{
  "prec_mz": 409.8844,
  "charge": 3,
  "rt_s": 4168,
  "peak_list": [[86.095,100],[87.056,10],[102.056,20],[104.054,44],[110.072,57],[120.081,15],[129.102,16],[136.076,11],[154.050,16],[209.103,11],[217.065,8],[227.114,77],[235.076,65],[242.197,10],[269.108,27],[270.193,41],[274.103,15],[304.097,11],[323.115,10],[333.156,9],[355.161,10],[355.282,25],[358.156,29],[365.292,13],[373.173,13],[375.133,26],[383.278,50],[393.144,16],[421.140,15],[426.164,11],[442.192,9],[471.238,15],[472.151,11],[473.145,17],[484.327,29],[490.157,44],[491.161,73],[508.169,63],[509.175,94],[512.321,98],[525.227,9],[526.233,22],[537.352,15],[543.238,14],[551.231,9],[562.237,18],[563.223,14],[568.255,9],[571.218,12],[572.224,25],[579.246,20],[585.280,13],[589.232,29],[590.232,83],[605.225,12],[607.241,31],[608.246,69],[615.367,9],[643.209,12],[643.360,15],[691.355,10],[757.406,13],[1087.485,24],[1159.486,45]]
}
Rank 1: RLLEMNLMHA 99%
Mods: none; Bonds covered: 7 of 9; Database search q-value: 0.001; Species: Homo sapiens; Measured neutral mass: 1226.631 Da; Order not fixed by the main ion series: R1-L2, H9-A10
Peak labels: 86.095 = L/I immonium | 87.056 = N immonium | 102.056 = E immonium | 104.054 = M immonium | 110.072 = H immonium | 209.103 = y2-H2O | 227.114 = y2 | 242.197 = a2 | 270.193 = b2 | 355.282 = a3 | 358.156 = y3 | 375.133 = int(EMN) | 383.278 = b3 | 471.238 = y4 | 484.327 = a4 | 512.321 = b4 | 568.255 = y5-NH3 | 585.280 = y5 | 615.367 = a5 | 643.360 = b5 | 757.406 = b6

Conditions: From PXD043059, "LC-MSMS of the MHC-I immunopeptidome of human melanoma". Sample species: Homo sapiens. The sample: extract: MHC class I immunoprecipitated peptides. Peptides analyzed as is, no protease digest. These spectra were measured on orbitrap.